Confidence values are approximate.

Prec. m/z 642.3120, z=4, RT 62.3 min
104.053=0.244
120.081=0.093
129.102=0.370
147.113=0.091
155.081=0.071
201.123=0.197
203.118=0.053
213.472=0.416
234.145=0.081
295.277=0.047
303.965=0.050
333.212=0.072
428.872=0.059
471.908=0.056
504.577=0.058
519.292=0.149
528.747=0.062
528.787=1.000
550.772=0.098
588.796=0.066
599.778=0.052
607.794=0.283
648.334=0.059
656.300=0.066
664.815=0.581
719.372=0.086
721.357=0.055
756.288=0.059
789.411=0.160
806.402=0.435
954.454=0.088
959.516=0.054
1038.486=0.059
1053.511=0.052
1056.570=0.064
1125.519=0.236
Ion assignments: 147.11 y1, 234.15 y2, 333.21 y3, 519.29 y4, 648.33 y5, 719.37 y6, 806.40 y7, 1038.49 y9, 1125.52 y10, 550.77 b9^2+, 607.79 b10^2+, 664.82 b11^2+, 721.36 b12^2+, 129.10 y1-H2O, 656.30 b11-NH3^2+, 201.12 int IS, 104.05 imm. M, 120.08 imm. F
Peptide call: IKETHFDTQNNISTMSAEWVSK (confidence 0.99)
Mods: none
Formula: C111H172N30O38S
Calculated mass: 2565.2170 Da
Error: +0.8 ppm
Explained intensity: 57%
Cleavages seen: 12 of 21
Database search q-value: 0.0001
Precursor neutral mass: 2565.219 Da
Order not shown by the fragments: I1-Q9, T14-M15

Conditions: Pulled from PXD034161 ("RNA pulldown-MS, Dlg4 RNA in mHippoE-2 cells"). The biological source of the sample is Mus musculus. Conditions of this sample: strain: mHippoE-2; material: hippocampal cell line lysate; extract: RNA pulldown, streptavidin-agarose, biotin elution. For digestion, trypsin was used. The instrument was Q Exactive HF.